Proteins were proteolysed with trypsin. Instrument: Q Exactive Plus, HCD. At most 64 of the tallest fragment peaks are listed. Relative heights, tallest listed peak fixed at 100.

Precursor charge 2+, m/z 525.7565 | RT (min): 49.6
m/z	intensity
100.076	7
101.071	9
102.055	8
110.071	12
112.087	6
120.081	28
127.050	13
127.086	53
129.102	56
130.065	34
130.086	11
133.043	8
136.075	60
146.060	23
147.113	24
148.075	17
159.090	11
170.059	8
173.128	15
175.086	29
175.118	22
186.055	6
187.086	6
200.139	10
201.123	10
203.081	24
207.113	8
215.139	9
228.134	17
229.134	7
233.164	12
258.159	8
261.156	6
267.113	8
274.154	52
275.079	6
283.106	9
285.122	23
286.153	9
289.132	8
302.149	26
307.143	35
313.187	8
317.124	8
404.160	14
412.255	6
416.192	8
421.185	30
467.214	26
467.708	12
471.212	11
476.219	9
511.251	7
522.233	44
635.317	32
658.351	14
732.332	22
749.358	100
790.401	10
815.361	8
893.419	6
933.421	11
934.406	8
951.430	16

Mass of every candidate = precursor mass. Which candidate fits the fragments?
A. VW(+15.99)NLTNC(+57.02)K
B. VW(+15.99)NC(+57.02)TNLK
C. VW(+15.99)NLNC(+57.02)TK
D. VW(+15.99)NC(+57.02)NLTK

It is A, VW(+15.99)NLTNC(+57.02)K.

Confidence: very likely
What each peak is:
- y1-H2O, 129.102
- y1-NH3, 130.086
- immonium C(cam), 133.043
- y1, 147.113
- immonium W, 159.090
- internal NL-CO, 200.139
- internal LT, 215.139
- internal NL, 228.134
- a2, 274.154
- internal NC(+57.02), 275.079
- y2-H2O, 289.132
- b2, 302.149
- y2, 307.143
- internal W(+15.99)N, 317.124
- y3-NH3, 404.160
- b3, 416.192
- y3, 421.185
- y7-H2O(2+), 467.214
- y7-NH3(2+), 467.708
- y7(2+), 476.219
- y4, 522.233
- y5, 635.317
- y6-NH3, 732.332
- y6, 749.358
- y7-H2O, 933.421
- y7-NH3, 934.406
- y7, 951.430